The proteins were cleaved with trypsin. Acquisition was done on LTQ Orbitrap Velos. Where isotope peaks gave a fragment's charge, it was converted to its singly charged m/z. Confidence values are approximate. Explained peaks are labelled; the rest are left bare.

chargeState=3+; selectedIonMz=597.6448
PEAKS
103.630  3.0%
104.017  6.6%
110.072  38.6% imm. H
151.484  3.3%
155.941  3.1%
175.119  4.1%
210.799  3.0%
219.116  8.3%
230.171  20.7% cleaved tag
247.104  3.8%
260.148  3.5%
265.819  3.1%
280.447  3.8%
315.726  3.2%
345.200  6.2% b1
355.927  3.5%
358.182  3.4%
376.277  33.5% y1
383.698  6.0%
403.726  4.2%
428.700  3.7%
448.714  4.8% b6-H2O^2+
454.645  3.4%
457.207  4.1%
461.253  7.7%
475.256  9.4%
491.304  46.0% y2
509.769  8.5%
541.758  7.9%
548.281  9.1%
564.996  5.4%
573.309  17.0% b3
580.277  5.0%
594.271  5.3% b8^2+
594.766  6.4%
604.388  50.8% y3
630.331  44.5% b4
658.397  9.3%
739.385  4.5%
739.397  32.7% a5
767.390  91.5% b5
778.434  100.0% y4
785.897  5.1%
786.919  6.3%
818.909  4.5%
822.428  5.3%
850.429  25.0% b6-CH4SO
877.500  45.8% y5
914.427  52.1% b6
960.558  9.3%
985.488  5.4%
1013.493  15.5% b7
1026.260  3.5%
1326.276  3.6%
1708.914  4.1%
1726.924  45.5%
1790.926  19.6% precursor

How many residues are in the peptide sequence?
Its length is 11 residues.

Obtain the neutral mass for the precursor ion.
Applying (m/z − 1.00728) × 3 yields 1789.913 Da.

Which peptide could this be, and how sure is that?
- (tmt)-DIDGHM(ox)VC(pam)LDK(tmt) 0.99

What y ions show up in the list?
y1, y2, y3, y4 and y5.

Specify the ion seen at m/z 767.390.
The signal at m/z 767.390 is annotated b5: the first 5 residues (DIDGH), charge 1+.

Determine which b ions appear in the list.
b1, b3, b4, b5, b6, b7 and b8.

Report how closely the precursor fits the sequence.
Computed m/z 597.6442, giving +1.0 ppm error.